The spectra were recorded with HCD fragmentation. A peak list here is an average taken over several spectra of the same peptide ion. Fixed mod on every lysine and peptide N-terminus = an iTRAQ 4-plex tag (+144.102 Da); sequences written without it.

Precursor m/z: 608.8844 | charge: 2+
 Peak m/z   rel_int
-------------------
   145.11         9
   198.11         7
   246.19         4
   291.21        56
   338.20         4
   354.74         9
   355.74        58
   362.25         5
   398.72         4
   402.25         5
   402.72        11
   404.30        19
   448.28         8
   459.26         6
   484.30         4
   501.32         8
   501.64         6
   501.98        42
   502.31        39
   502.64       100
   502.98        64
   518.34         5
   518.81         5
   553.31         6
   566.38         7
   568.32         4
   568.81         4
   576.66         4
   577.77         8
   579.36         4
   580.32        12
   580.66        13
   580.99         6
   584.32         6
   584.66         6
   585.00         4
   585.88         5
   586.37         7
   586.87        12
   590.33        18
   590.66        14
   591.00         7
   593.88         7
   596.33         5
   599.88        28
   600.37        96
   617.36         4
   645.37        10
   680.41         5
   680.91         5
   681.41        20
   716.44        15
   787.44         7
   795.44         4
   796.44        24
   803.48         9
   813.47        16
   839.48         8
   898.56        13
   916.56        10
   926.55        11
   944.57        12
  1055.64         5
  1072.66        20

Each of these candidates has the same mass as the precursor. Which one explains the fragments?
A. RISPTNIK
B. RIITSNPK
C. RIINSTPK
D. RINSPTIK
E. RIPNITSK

Candidate A.

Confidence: near certain, 99%
Annotated peaks: {"parent-NH3 2+": 600.37, "y1": 291.21, "parent-H2O 2+": 599.88, "b6-NH3": 796.44, "b5-H2O": 681.41, "y2": 404.30, "b6": 813.47, "y5": 716.44, "y7-H2O": 898.56, "b7": 926.55, "y7": 916.56, "y6": 803.48, "cleaved tag": 145.11, "b3": 501.32, "y6 2+": 402.25, "y3": 518.34, "b3-NH3": 484.30, "b6-NH3 2+": 398.72}